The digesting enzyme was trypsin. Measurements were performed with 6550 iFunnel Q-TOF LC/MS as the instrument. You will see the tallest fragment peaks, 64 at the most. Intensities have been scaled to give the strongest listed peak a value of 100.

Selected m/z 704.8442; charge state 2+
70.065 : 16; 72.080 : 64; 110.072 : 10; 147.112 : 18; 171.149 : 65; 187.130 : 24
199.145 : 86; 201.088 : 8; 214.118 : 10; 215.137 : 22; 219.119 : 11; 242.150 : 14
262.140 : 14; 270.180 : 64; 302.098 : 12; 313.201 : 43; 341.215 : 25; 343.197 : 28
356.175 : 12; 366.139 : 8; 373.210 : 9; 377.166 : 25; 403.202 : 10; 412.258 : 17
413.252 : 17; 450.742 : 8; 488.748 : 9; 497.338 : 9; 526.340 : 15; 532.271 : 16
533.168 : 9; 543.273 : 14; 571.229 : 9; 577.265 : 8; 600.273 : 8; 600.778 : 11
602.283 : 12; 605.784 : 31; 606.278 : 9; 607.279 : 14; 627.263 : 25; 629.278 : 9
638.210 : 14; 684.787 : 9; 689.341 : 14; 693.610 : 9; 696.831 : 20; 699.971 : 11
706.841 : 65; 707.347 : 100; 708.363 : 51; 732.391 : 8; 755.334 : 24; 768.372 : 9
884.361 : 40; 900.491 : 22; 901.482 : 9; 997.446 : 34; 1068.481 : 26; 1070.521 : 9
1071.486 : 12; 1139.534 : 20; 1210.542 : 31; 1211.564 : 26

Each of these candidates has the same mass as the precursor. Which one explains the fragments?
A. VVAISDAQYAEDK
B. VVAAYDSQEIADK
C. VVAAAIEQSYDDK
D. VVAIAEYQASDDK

Answer: C
Per candidate, the matched b and y ions number 7 for A, 9 for B, 15 for C and 8 for D.

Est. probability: 99%
Assignments:
* 72.080 = V immonium
* 147.112 = y1
* 171.149 = a2
* 199.145 = b2
* 214.118 = internal AAA
* 242.150 = internal VAA
* 262.140 = y2
* 270.180 = b3
* 341.215 = b4
* 377.166 = y3
* 412.258 = b5
* 605.784 = y11^2+
* 627.263 = y5
* 755.334 = y6
* 884.361 = y7
* 997.446 = y8
* 1068.481 = y9
* 1139.534 = y10
* 1210.542 = y11